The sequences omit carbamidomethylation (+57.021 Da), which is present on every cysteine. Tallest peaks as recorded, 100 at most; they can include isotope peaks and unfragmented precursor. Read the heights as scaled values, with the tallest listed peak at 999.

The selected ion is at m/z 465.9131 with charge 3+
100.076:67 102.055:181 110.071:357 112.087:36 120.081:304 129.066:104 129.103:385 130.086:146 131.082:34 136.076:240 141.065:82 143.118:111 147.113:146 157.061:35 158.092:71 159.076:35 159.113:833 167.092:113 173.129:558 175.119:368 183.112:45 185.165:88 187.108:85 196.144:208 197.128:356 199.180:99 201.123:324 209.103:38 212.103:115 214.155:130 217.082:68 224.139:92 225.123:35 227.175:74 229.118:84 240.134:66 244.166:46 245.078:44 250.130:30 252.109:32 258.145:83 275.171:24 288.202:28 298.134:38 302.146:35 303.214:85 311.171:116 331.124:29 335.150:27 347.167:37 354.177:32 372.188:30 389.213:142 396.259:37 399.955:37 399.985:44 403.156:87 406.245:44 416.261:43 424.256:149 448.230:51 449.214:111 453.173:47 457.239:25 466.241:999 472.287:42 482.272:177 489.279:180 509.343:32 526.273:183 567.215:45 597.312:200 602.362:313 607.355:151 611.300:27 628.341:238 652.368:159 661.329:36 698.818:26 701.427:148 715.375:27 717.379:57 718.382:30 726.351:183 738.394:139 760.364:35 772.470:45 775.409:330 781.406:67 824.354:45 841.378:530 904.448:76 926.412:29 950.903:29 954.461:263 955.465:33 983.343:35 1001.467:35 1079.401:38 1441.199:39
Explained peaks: y1 +K (147.113), y2 +Q (275.171), y3 +N (389.213), y4 +H (526.273), y5 +A (597.312), y6 +E (726.351), y7 +D (841.378), y8 +I (954.461), y1-H2O (129.103), y1-NH3 (130.086), y2-NH3 (258.145), y3-NH3 (372.188), y7-NH3 (824.354), b2-H2O (224.139), b2-NH3 (225.123), b3-H2O (311.171), b4-H2O (424.256), b6-H2O (652.368), b7-H2O (781.406), a2 (214.155), internal DEAH (453.173), Imm-E (102.055), Imm-H (110.071), y8 M+1 (955.465)
Likeliest peptide: QLSIIDEAHNQK
P(correct): 99%
Elemental formula: C59H98N18O21
Monoisotopic mass: 1394.7154 Da
Share of listed intensity explained: 29%
Cleavages seen: 8 of 11
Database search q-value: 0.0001
From protein: PCI domain-containing protein (A0A3Q0KVL4)
Residues: 92-103
Observed mass: 1394.717 Da
Looks chimeric with: GTAVISNLR, 2+, precursor 465.77. Ions: b2 (159.076), y1 (175.119), y2 (288.202), y4 (489.279), y5 (602.362), y6 (701.427), y7 (772.470)

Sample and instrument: Organism: Schistosoma mansoni. Sample details: material: esophageal fragment; time: adult, 45 days after mouse infection. The proteins had been digested by trypsin.